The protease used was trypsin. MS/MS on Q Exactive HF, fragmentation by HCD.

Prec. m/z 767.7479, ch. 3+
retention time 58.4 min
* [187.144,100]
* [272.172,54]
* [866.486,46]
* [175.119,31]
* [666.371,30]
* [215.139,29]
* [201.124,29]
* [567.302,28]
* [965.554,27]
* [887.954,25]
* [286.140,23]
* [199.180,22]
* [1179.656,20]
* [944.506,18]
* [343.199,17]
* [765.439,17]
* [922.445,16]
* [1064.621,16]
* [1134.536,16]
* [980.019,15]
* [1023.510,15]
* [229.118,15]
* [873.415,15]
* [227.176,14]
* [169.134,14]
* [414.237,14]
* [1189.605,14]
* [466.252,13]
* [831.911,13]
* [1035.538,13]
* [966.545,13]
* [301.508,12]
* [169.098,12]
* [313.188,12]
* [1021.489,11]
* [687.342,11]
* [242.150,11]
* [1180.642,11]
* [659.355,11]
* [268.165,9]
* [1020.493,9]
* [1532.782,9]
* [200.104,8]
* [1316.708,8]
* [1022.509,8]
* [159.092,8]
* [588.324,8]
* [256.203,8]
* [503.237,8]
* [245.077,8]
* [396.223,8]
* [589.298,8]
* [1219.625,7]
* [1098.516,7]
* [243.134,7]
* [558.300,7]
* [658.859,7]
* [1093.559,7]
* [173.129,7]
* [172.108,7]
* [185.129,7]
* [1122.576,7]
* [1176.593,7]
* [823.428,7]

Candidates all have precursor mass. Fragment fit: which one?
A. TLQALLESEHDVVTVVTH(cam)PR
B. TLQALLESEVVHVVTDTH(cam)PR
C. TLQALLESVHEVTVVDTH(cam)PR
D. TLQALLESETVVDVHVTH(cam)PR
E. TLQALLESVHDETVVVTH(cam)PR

Option A: TLQALLESEHDVVTVVTH(cam)PR.

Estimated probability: 90%
What each peak is: y1 +R at 175.119 | y2 +P at 272.172 | y3 +H(cam) at 466.252 | y4 +T at 567.302 | y5 +V at 666.371 | y6 +V at 765.439 | y7 +T at 866.486 | y8 +V at 965.554 | y9 +V at 1064.621 | y10 +D at 1179.656 | y11 +H at 1316.708 | y11^2 at 658.859 | y13 +SE at 1532.782 | y15^2 +LE at 887.954 | y16^2 +L at 944.506 | y17^2 +A at 980.019 | b2 +TL at 215.139 | b3 +Q at 343.199 | b4 +A at 414.237 | b10 at 1122.576 | y18-NH3^2 at 1035.538 | b4-H2O at 396.223 | a2 at 187.144 | internal QA-CO at 172.108 | internal VT-CO at 173.129 | internal AL at 185.129 | internal LL-CO at 199.180 | internal QA at 200.104 | internal VT at 201.124 | internal LL at 227.176 | internal LQ at 242.150 | internal LE at 243.134 | internal LQA at 313.188